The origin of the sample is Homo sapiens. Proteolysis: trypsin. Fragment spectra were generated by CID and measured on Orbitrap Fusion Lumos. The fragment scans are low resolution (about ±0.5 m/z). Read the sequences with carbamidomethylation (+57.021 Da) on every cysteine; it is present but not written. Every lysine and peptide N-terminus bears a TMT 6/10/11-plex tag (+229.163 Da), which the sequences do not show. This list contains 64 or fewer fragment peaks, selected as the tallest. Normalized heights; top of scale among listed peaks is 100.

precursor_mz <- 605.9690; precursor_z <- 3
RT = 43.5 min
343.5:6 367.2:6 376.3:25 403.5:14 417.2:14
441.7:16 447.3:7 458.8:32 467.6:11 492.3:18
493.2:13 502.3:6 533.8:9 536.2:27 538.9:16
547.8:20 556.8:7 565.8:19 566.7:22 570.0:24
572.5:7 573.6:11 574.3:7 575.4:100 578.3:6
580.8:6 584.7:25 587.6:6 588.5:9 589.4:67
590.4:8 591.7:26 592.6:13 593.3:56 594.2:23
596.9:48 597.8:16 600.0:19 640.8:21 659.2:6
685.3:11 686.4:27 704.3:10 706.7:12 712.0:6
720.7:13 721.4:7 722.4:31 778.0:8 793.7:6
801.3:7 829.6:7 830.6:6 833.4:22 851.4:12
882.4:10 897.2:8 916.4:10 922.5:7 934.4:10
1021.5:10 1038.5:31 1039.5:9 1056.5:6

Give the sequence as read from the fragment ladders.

The precursor ion (m/z 605.9690, charge 3+) has a neutral mass of 1814.885 Da.

y series, reading in from the C-terminus, initial value water plus a proton (19.018):
y1 376.3: +357.3 = K(+229.16)
y2 536.2: +159.9 = C(+57.02)
y3 593.3: +57.1 = G
y4 722.4: +129.1 = E
y5 882.4: +160.0 = C(+57.02)
Interval from the last y ion to the full peptide (MH+): 933.5 = an unresolved gap

b ions: N-terminus first, starting mass one proton (1.007):
b1 367.2: +366.2 = H with the terminal +229.16
b(n) 686.4: +319.2 = a gap that could be R + Y
b(n) 833.4: +147.0 = F
b(n) 934.4: +101.0 = T

That gives H[gap 319.2]FTCEGCK; these steps do not settle the rest.

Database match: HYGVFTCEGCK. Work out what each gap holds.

Gap 319.2 -> YGV (319.153)
Calculated mass 1814.885 Da; observed 1814.885 Da.

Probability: 99%
Peak identities:
  575.4 y3-18
  593.3 y3
  458.8 b6-18^2+
  722.4 y4
  536.2 y2
  686.4 b4
  376.3 y1
  594.2 y3 isotope
  833.4 b5
  640.8 b9^2+
  547.8 b7^2+
  565.8 y7^2+
  600.0 precursor-18^3+
  492.3 y6^2+
  538.9 b7-18^2+
  441.7 y5^2+
  417.2 b5^2+
  720.7 b10^2+
  467.6 b6^2+
  916.4 b6-18
  882.4 y5
  934.4 b6
  704.3 y4-18
  556.8 y7-18^2+
  367.2 b1
  502.3 a2